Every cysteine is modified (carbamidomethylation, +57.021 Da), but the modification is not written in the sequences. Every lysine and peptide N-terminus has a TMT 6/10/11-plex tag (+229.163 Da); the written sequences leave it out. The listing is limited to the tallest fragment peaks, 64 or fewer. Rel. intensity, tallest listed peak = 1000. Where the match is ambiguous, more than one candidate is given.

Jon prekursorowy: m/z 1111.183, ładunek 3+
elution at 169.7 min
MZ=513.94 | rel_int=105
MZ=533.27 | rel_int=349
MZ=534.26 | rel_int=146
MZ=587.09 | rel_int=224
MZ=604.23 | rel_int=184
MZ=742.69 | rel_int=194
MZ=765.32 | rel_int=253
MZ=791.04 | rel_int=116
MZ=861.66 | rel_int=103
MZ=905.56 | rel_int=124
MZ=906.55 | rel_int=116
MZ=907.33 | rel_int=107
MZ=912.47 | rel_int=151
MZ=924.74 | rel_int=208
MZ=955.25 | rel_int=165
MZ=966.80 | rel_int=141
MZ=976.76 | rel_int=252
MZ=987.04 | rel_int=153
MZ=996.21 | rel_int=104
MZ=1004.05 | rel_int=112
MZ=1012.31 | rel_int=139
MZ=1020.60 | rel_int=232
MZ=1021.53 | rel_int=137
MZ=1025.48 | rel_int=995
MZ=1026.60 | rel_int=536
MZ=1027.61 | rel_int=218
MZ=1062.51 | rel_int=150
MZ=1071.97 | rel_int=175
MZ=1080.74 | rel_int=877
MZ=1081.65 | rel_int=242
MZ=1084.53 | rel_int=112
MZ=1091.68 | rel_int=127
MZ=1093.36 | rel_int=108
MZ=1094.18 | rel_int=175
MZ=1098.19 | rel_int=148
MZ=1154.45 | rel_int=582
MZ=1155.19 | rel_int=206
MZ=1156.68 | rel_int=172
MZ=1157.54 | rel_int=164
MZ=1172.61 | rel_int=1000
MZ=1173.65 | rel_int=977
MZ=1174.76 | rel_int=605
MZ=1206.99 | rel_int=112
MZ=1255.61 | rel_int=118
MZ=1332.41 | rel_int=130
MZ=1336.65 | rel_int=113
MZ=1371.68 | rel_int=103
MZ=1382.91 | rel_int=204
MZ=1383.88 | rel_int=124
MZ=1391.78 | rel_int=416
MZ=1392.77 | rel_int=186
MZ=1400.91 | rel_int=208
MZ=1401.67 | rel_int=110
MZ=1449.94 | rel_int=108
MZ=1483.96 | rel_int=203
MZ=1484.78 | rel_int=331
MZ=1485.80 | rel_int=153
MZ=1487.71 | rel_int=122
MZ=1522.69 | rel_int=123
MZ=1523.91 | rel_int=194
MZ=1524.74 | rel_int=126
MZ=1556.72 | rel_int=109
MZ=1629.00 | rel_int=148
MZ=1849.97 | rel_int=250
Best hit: MSDMAFIFPITPASAMGENADDWATEQR
Est. probability: 0.99
Next best: none in contention
PTMs: only the fixed ones
Chemical formula: C142[13C]4H220N35[15N]O47S3
Matched intensity: 47%
Bond coverage: 12 of 27
Observed mass: 3330.527 Da
Cleavage: one end was not made by the enzyme
Residues whose order the peaks leave open: M1-A5, P9-I10, P12-A15, G17-N19, D21-W23, T25-R28
Fragment assignments:
y4	533.27
y5 +A	604.23
y8 +DDW	1020.60
y9 +A	1091.68
y12 +GEN	1391.78
y13 +M	1522.69
y20^2	1080.74
y21^2 +F	1154.45
b5	765.32
b6 +F	912.47
b7 +I	1025.48
b8 +F	1172.61
b10 +PI	1382.91
b11 +T	1483.96
b20^2	1156.68
y7 or b15^2	905.56
y4 M+1	534.26
y8 M+1	1021.53
b7 M+1	1026.60
b10 M+1	1383.88
y12 M+1	1392.77

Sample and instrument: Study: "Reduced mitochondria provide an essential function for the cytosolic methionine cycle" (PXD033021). The sample analysed here came from Paratrimastix pyriformis. Recorded for this sample: material: cells; tmt channels: differential centrifugation subcellular fractions (LOPIT). Protein cleavage by trypsin. Spectra from Orbitrap Fusion, fragmentation method CID. Fragment m/z values are accurate only to about 0.5.